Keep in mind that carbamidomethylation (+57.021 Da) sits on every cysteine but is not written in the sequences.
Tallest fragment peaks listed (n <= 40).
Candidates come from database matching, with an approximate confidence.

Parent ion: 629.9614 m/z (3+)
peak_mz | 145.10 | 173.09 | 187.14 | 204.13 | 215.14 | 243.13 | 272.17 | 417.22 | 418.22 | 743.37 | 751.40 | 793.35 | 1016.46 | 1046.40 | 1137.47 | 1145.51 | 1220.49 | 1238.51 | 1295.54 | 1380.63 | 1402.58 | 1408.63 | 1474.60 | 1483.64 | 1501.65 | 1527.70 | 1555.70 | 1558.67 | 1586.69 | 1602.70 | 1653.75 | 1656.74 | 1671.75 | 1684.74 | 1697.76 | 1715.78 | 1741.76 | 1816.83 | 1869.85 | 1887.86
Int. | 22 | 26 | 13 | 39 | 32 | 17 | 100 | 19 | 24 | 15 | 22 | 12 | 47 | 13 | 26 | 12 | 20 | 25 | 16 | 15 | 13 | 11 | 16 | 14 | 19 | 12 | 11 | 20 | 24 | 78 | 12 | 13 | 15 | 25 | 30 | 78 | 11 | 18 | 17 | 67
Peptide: ATLTVNETGPDTGIFEGK plus a potassium ion in place of a proton (+37.956 Da), site not determined
Certainty: highly likely
Marked peaks: 145.10 (a2), 173.09 (b2), 187.14 (int(TL-28)), 204.13 (y2), 215.14 (int(TL)), 751.40 (y7), 1137.47 (b11), 1295.54 (b13), 1380.63 (a14), 1402.58 (y13), 1408.63 (b14), 1483.64 (y14-18), 1501.65 (y14), 1527.70 (a15), 1555.70 (b15), 1602.70 (y15), 1656.74 (a16), 1684.74 (b16), 1697.76 (y16-18), 1715.78 (y16), 1741.76 (b17), 1816.83 (y17), 1887.86 (precursor)

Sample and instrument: The sample material stems from Candidatus Nitrosocaldus cavascurensis. The sample: material: cell membrane fraction; medium: freshwater medium with 1 mM ammonium chloride and 1 mM pyruvate; setting: bioreactor batch culture at 68 °C, pH 7.0; extract: n-dodecyl-beta-D-maltoside solubilized membrane proteins, blue-native PAGE gel bands. Protein digestion was performed with trypsin. Instrument of acquisition: Q Exactive HF. Peaks come from MaxQuant's processed lists, in which most multiply charged fragments are given as 1+.